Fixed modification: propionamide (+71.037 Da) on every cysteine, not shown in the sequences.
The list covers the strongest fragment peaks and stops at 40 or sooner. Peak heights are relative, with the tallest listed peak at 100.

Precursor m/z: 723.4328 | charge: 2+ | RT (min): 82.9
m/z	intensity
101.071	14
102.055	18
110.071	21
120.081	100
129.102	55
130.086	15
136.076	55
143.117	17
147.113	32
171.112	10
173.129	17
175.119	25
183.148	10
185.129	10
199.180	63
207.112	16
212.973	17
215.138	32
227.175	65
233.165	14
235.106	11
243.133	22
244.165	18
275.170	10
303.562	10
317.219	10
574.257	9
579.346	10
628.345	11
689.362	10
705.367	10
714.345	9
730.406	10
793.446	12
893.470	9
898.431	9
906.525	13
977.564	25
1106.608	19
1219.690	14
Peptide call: LLIEALDVYVGIK [confident, 99%]
Modified residues: none; Theoretical neutral mass: 1444.8541 Da; Bond coverage: 8 of 12; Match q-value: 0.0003; Protein: gamma-butyrobetaine dioxygenase (BBOX1, F1N4U6); Protein's organism: Bos taurus; Order taken from the database: D7-V8, Y9-V10, G11-I12
Marked peaks: imm E (102.055) | y1-H2O (129.102) | y1-NH3 (130.086) | imm Y (136.076) | y1 (147.113) | a2 (199.180) | b2 (227.175) | y3 (317.219) | y5 (579.346) | y7 (793.446) | y8 (906.525) | y9 (977.564) | y10 (1106.608) | y11 (1219.690)

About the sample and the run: The sample is from Bos taurus. Protease used: trypsin. Mass spectrometer: Q Exactive HF.